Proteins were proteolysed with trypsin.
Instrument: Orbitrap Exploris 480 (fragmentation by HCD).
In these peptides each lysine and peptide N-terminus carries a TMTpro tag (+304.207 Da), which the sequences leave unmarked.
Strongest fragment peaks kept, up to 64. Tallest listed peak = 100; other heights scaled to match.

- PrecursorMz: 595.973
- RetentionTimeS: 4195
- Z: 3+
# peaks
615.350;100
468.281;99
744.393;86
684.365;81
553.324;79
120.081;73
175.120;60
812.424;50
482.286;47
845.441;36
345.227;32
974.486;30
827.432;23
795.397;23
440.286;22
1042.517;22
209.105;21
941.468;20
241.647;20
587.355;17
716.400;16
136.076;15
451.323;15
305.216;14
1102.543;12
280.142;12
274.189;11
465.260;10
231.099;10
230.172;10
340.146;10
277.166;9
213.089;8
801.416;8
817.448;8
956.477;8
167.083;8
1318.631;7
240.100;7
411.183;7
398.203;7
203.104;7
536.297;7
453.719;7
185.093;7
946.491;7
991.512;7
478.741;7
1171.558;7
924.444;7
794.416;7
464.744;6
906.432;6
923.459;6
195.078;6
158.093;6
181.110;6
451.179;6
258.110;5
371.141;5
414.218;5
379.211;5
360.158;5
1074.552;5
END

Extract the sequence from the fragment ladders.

Charge 3+ and m/z 595.973 put the neutral mass of the precursor at 1784.897 Da.

The y-ion series, read from the C-terminus, with a start of 19.018 (water plus a proton):
y1 175.120: +156.102 = R
y2 274.189: +99.069 = V
y3 345.227: +71.038 = A
y4 482.286: +137.059 = H
y5 553.324: +71.038 = A
y6 684.365: +131.041 = M
y7 812.424: +128.059 = Q
y8 941.468: +129.044 = E
y9 1042.517: +101.049 = T
y10 1171.558: +129.041 = E
y11 1318.631: +147.073 = F
Going from the last y ion to the whole peptide (MH+): 467.27 = Y with the terminal +304.21

From a start of one proton (1.007), the b ions read from the N-terminal end:
b1 468.281: +467.274 = Y with the terminal +304.21
b2 615.350: +147.069 = F
b3 744.393: +129.043 = E
b4 845.441: +101.048 = T
b5 974.486: +129.045 = E
b6 1102.543: +128.057 = Q

YFETEQMAHAVR, calculated mass 1784.884 Da, is the peptide that was matched.

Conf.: 99%
Fragment annotation: immonium F at 120.081, immonium Y at 136.076, y1-17 at 158.093, y1 at 175.120, internal AH-28 at 181.110, internal ET-28 at 203.104, internal AH at 209.105, internal ET-18 at 213.089, internal ET at 231.099, internal EQ-18 at 240.100, y4^2 at 241.647, internal EQ at 258.110, y2 at 274.189, y5^2 at 277.166, internal AHA at 280.142, cleaved tag at 305.216, internal MAH at 340.146, y3 at 345.227, internal AHAV at 379.211, y7-17^2 at 398.203, internal MAHA at 411.183, a1 at 440.286, y4-17 at 465.260, b1 at 468.281, y4 at 482.286, y5-17 at 536.297, y5 at 553.324, a2 at 587.355, b2 at 615.350, y6 at 684.365, a3 at 716.400, b3 at 744.393, y7-17 at 795.397, y7 at 812.424, a4 at 817.448, b4-18 at 827.432, b4 at 845.441, y8-18 at 923.459, y8-17 at 924.444, y8 at 941.468, a5 at 946.491, b5-18 at 956.477, b5 at 974.486, y9 at 1042.517, a6 at 1074.552, b6 at 1102.543, y10 at 1171.558, y11 at 1318.631